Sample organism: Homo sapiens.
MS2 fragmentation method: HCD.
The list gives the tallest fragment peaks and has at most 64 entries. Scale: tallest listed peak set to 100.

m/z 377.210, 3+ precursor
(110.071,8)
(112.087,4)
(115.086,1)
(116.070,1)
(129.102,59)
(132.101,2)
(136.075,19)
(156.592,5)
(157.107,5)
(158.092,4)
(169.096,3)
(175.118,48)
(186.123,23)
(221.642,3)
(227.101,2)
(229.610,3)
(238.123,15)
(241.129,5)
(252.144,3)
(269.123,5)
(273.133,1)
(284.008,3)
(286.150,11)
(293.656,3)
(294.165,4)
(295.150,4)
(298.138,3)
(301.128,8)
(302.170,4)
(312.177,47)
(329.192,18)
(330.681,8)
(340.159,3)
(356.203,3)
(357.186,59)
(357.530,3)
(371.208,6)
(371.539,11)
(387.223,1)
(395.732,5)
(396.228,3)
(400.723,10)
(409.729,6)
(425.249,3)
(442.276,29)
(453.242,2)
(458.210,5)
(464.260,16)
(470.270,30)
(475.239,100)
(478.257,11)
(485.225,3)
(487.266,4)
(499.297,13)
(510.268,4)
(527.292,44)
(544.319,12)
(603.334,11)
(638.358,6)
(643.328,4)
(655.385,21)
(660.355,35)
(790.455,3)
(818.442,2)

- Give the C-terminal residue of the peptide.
  Arginine (R).

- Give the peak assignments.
  - 175.118: y1
- 312.177: y2
- 156.592: y2++
- 475.239: y3
- 238.123: y3++
- 603.334: y4
- 302.170: y4++
- 660.355: y5
- 330.681: y5++
- 387.223: y6++
- 487.266: y8++
- 286.150: b2
- 357.186: b3
- 470.270: b4
- 527.292: b5
- 655.385: b6
- 818.442: b7
- 409.729: b7++
- 478.257: b8++
- 157.107: y1-H2O
- 158.092: y1-NH3
- 294.165: y2-H2O
- 295.150: y2-NH3
- 458.210: y3-NH3
- 229.610: y3-NH3++
- 293.656: y4-NH3++
- 643.328: y5-NH3
- 269.123: b2-NH3
- 340.159: b3-NH3
- 453.242: b4-NH3
- 510.268: b5-NH3
- 638.358: b6-NH3
- 400.723: b7-H2O++
- 329.192: a3
- 442.276: a4
- 499.297: a5
- 790.455: a7
- 371.208: precursor-H2O+++
- 371.539: precursor-NH3+++
- 186.123: internal-GK
- 273.133: internal-YH-CO
- 301.128: internal-YH
- 110.071: imm H
- 112.087: imm R-NH3
- 136.075: imm Y

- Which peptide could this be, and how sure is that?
  REAIGKYHR, probability 0.99

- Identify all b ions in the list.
  b2, b3, b4, b5, b6, b7 and b8.